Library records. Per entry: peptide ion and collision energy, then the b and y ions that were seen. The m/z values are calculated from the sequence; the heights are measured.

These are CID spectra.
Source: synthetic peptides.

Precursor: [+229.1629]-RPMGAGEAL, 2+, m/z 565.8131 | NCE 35
203.139(0.02) [y2]
336.197(0.01) [b4^2+]
371.715(0.02) [b5^2+]
386.271(0.08) [b1]
400.226(0.06) [b6^2+]
464.747(1.00) [b7^2+]
483.324(0.01) [b2]
500.266(0.31) [b8^2+]
517.262(0.02) [y6]
614.365(0.03) [b3]
671.386(0.02) [b4]
742.423(0.02) [b5]
745.355(0.06) [y8]
799.445(0.02) [b6]
928.487(0.08) [b7]
999.524(0.03) [b8]

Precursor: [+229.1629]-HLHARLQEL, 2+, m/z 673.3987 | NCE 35
344.708(0.03) [b4^2+]
367.229(0.35) [b1]
422.759(0.18) [b5^2+]
479.301(0.12) [b6^2+]
480.313(0.42) [b2]
490.288(0.03) [y8^2+]
502.287(0.03) [y4]
543.330(0.40) [b7^2+]
607.851(1.00) [b8^2+]
617.372(0.95) [b3]
658.388(0.22) [y5]
688.409(0.12) [b4]
729.425(0.28) [y6]
844.510(0.05) [b5]
866.484(0.67) [y7]
957.594(0.03) [b6]
979.568(0.53) [y8]
1085.653(0.02) [b7]

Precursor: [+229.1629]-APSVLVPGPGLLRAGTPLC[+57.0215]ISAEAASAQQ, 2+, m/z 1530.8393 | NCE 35
485.292(0.05) [b3]
584.361(0.27) [b4]
697.445(0.62) [b5]
796.513(1.00) [b6]
893.566(0.03) [b7]
907.049(0.02) [b17^2+]
950.587(0.05) [b8]
975.474(0.01) [y10]
979.012(0.02) [y19^2+]
1043.606(0.09) [b19^2+]
1047.640(0.02) [b9]
1056.049(0.01) [y21^2+]
1084.560(0.03) [y22^2+]
1100.148(0.07) [b20^2+]
1104.661(0.02) [b10]
1133.086(0.08) [y23^2+]
1143.664(0.07) [b21^2+]
1179.182(0.06) [b22^2+]
1182.621(0.06) [y24^2+]
1217.745(0.03) [b11]
1243.704(0.39) [b23^2+]
1248.589(0.04) [y12]
1279.222(0.24) [b24^2+]
1314.741(0.31) [b25^2+]
1330.830(0.05) [b12]
1332.213(0.03) [y27^2+]
1345.642(0.10) [y13]
1358.257(0.18) [b26^2+]
1380.739(0.09) [y28^2+]
1393.775(0.16) [b27^2+]
1446.689(0.01) [y14]
1457.805(0.43) [b28^2+]
1486.931(0.16) [b13]
1557.968(0.05) [b14]
1614.989(0.05) [b15]
1716.037(0.13) [b16]
1730.849(0.06) [y17]
1843.933(0.03) [y18]
1926.174(0.06) [b18]
1957.017(0.02) [y19]

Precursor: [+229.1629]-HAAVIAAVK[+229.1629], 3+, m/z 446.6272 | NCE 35
304.690(0.03) [b4^2+]
309.213(0.03) [y4^2+]
361.232(0.17) [b5^2+]
365.755(0.03) [y5^2+]
376.276(0.41) [y1]
396.750(0.47) [b6^2+]
415.289(0.02) [y6^2+]
432.269(1.00) [b7^2+]
438.266(0.02) [b2]
475.344(0.32) [y2]
481.803(0.32) [b8^2+]
546.381(0.21) [y3]
608.372(0.04) [b4]
617.418(0.07) [y4]
721.456(0.02) [b5]

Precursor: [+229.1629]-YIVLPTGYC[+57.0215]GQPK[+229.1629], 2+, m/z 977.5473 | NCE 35
376.276(0.02) [y1]
393.234(0.19) [b1]
473.328(0.29) [y2]
506.318(0.34) [b2]
605.386(0.60) [b3]
618.816(0.02) [y9^2+]
658.409(0.05) [y4]
675.358(0.01) [y10^2+]
718.470(0.60) [b4]
818.439(0.07) [y5]
916.570(0.04) [b6]
981.503(0.01) [y6]
1038.524(0.07) [y7]
1136.655(0.04) [b8]
1139.572(0.04) [y8]
1236.624(1.00) [y9]
1296.686(0.02) [b9]
1349.708(0.24) [y10]
1353.707(0.01) [b10]
1448.777(0.14) [y11]
1481.766(0.12) [b11]
1561.861(0.06) [y12]

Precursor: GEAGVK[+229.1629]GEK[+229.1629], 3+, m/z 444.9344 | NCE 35
187.071(0.07) [b2]
258.108(0.06) [b3]
315.130(0.03) [b4]
376.276(0.25) [y1]
386.232(0.39) [b6^2+]
414.198(0.21) [b5]
460.302(1.00) [y4^2+]
479.264(0.09) [b8^2+]
505.318(0.08) [y2]
509.837(0.16) [y5^2+]
538.347(0.34) [y6^2+]
562.340(0.47) [y3]
573.866(0.22) [y7^2+]

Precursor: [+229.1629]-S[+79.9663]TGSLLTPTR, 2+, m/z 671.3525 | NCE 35
276.167(0.02) [y2]
350.721(0.01) [y6^2+]
373.219(0.88) [y3]
394.237(0.02) [y7^2+]
397.169(0.40) [b1]
422.748(0.02) [y8^2+]
473.272(0.67) [y9^2+]
474.267(1.00) [y4]
498.216(0.10) [b2]
555.238(0.17) [b3]
587.351(0.78) [y5]
642.270(0.76) [b4]
700.435(0.44) [y6]
755.354(0.84) [b5]
787.467(0.23) [y7]
844.489(0.40) [y8]
868.438(0.90) [b6]
945.536(0.92) [y9]
969.486(0.13) [b7]
1066.538(0.01) [b8]
1167.586(0.12) [b9]

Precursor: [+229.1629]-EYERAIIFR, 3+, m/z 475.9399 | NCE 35
175.119(0.19) [y1]
274.681(0.01) [y4^2+]
322.187(0.17) [y2]
359.213(0.24) [b1]
388.250(1.00) [y6^2+]
404.214(0.70) [b4^2+]
435.271(0.48) [y3]
439.732(0.08) [b5^2+]
452.772(0.06) [y7^2+]
496.274(0.30) [b6^2+]
522.276(0.26) [b2]
534.303(0.35) [y8^2+]
548.355(0.34) [y4]
552.816(0.57) [b7^2+]
619.393(0.56) [y5]
626.350(0.93) [b8^2+]
651.319(0.51) [b3]
991.541(0.02) [b6]
1104.625(0.03) [b7]